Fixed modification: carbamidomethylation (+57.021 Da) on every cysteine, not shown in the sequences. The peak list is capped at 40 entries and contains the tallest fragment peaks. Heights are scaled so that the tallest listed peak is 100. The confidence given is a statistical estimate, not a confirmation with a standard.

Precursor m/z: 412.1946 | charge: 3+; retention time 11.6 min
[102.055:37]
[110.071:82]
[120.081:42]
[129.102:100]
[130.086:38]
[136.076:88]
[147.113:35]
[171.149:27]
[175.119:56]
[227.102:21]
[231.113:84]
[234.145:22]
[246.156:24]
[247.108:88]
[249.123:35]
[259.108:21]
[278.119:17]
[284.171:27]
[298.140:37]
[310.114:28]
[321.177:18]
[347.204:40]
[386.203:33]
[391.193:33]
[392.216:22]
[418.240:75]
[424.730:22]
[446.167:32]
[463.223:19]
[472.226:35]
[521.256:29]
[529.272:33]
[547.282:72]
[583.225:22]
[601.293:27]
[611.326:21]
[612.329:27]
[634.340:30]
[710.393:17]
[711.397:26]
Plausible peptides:
1. QYGDHLEASSK	high, 99%
Share of listed intensity explained: 43%
Cleavages seen: 8 of 10
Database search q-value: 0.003
Source protein: Tripartite motif-containing protein 54 (TRIM54, Q9BYV2)
Location: 252-262
Protein's organism: Homo sapiens
Precursor neutral mass: 1233.562 Da
Stretches of unproven order: Q1-Y2, G3-D4
Interpreted peaks: y1 at 147.113, y2 at 234.145, y3 at 321.177, y4 at 392.216, y5 at 521.256, y6 at 634.340, y7++ at 386.203, y9++ at 472.226, y1-H2O at 129.102, y1-NH3 at 130.086, y9-H2O++ at 463.223, b4-H2O at 446.167, b5-H2O at 583.225, int. GDH at 310.114, imm E at 102.055, imm H at 110.071, imm Y at 136.076

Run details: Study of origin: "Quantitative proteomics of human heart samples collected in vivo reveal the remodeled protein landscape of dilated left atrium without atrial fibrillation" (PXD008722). Taxonomy: Homo sapiens. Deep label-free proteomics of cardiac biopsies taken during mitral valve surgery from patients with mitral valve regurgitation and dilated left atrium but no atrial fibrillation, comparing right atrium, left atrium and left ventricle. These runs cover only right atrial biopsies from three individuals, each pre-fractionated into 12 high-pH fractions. Experimental condition: material: right atrium biopsy; clinical group: mitral valve regurgitation; fraction: 10. Peptides were generated by digestion with trypsin. Run on Q Exactive, fragmented with HCD.